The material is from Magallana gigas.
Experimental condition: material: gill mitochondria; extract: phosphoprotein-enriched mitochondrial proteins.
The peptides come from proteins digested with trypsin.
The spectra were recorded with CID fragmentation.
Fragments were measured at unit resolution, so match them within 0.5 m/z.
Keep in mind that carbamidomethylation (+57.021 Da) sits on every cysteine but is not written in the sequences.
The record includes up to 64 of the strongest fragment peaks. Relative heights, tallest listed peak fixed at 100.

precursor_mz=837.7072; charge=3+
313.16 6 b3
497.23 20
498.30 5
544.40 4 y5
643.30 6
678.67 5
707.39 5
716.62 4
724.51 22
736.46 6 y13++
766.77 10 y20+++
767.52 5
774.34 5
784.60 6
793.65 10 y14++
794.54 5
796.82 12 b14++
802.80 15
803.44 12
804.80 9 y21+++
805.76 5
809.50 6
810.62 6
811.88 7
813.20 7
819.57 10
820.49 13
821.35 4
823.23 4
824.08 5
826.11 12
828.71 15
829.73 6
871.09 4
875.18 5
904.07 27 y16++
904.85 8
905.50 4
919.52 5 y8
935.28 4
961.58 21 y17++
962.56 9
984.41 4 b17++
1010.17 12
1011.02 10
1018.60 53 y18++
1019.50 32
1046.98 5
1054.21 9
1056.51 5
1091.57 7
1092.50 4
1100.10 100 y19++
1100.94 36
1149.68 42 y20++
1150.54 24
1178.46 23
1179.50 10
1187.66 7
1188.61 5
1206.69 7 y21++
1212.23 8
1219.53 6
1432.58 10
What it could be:
* VNVYNDGYDDANHDYIVNPGEK (prob. 99%)
Mods: none
Elemental formula: C109H155N29O40
Theoretical neutral mass: 2510.0986 Da
Error: +0.5 ppm
Explained intensity: 41%
Bond coverage: 10 of 21
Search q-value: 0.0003
Measured neutral mass: 2510.100 Da
Residues the ladder does not order: G7-Y8, D10-D14, Y15-V17, N18-K22